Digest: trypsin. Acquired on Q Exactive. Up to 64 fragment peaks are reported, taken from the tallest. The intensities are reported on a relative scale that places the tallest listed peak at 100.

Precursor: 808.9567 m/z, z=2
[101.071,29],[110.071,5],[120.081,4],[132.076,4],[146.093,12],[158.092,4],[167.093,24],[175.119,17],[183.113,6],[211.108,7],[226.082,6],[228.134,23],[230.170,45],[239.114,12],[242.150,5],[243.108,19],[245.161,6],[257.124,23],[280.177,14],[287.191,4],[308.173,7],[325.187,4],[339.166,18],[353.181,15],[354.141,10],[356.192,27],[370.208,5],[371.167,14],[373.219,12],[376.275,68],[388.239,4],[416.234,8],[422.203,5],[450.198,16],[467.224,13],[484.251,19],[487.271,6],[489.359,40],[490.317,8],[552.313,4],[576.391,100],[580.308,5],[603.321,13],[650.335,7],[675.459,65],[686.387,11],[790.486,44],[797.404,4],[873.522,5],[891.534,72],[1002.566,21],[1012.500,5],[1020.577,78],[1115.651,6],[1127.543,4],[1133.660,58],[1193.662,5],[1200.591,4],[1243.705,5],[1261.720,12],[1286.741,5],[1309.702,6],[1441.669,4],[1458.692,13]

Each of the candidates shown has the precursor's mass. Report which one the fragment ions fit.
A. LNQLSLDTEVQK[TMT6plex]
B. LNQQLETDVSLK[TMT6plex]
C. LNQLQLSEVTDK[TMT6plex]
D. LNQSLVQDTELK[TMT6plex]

B
A count of matched b and y ions gives 4 for A, 12 for B, 5 for C and 5 for D.

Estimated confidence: confident
Fragment ions: {"y3": 576.391, "y7": 1020.577, "y6": 891.534, "y1": 376.275, "y4": 675.459, "y8": 1133.660, "tag ion": 230.170, "y5": 790.486, "y2": 489.359, "Q immonium": 101.071, "b3": 356.192, "int(QQ)": 257.124, "b2": 228.134, "y7-H2O": 1002.566, "int(NQ)": 243.108, "b4": 484.251, "b3-NH3": 339.166, "int(NQQ)": 371.167, "b4-NH3": 467.224, "y9": 1261.720, "y10-H2O^2": 686.387, "b2-NH3": 211.108, "y8-H2O": 1115.651, "int(QL)": 242.150, "y6-H2O": 873.522, "y9-H2O": 1243.705, "b5-NH3": 580.308, "int(QQL)": 370.208}